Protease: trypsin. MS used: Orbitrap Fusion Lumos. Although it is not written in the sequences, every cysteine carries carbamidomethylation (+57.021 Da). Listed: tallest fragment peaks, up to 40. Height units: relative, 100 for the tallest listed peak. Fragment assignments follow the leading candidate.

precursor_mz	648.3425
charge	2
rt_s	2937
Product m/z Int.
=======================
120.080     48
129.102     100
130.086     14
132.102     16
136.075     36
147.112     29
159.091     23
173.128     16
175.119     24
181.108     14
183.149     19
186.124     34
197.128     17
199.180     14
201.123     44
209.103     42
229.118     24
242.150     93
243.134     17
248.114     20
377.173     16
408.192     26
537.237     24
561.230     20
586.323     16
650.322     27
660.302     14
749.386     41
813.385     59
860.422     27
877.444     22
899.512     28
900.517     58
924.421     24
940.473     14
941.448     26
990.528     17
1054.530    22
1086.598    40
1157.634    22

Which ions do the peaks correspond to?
{"129.10": "y1-H2O", "130.09": "y1-NH3", "136.08": "immonium Y", "147.11": "y1", "242.15": "b3", "408.19": "y3", "537.24": "y4", "586.32": "y5-CH4SO", "650.32": "y5", "749.39": "y6-CH4SO", "813.39": "y6", "877.44": "y7-CH4SO", "924.42": "y7-NH3", "941.45": "y7", "990.53": "y8-CH4SO", "1054.53": "y8"}

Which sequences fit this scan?
AGILQYIENM(+15.99)K
How sure: probable

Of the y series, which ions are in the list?
y1, y3, y4, y5, y6, y7 and y8.

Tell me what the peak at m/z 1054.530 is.
m/z 1054.530 is y8: the last 8 residues (LQYIENMK), charge 1+.

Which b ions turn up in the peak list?
b3.

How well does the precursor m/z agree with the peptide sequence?
The calculated m/z comes out at 648.3368, for an error of +8.7 ppm.